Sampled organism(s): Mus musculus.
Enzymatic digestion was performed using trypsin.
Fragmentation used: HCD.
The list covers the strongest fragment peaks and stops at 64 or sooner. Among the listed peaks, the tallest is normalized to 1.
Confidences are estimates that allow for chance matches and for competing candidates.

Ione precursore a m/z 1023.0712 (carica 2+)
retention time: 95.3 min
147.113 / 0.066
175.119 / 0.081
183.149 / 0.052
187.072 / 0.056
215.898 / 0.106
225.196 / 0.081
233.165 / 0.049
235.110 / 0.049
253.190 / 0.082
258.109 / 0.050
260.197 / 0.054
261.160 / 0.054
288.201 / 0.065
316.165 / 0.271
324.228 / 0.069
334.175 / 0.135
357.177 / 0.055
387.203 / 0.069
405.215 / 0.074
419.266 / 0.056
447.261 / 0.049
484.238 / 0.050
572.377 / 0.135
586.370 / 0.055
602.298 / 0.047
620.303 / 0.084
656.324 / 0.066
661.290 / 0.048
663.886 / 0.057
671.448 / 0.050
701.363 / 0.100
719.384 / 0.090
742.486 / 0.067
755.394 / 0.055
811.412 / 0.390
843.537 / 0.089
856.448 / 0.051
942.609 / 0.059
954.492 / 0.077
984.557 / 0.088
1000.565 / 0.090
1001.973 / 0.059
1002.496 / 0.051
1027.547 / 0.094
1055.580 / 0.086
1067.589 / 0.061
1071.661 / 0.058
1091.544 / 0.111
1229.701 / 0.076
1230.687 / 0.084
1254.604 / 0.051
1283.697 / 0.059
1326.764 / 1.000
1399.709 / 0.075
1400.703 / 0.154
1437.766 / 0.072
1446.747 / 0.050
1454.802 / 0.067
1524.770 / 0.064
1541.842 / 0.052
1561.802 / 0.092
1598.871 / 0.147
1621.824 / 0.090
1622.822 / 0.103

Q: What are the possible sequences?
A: VSFLGSQPSAEVTAVAQLLK, 99%

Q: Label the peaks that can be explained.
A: y1 = 147.113 | FL-CO internal = 233.165 | SF internal = 235.110 | y2 = 260.197 | FL internal = 261.160 | b3-H2O = 316.165 | b3 = 334.175 | SFLG internal = 405.215 | a4 = 419.266 | b4 = 447.261 | PSAEV internal = 484.238 | y5 = 572.377 | y13 2+ = 663.886 | y6 = 671.448 | b7-H2O = 701.363 | b7 = 719.384 | y7 = 742.486 | y8 = 843.537 | y9 = 942.609 | y10 = 1071.661 | y12 = 1229.701 | y13 = 1326.764 | y14-NH3 = 1437.766 | y14 = 1454.802 | y15 = 1541.842 | y16 = 1598.871
Apparently also in the isolation window: ADAVQDSEMVELVELEIR (2+), giving y1 = 175.119 | b2 = 187.072 | b3 = 258.109 | y2 = 288.201 | b4 = 357.177 | y8 = 1000.565 | y12 = 1446.747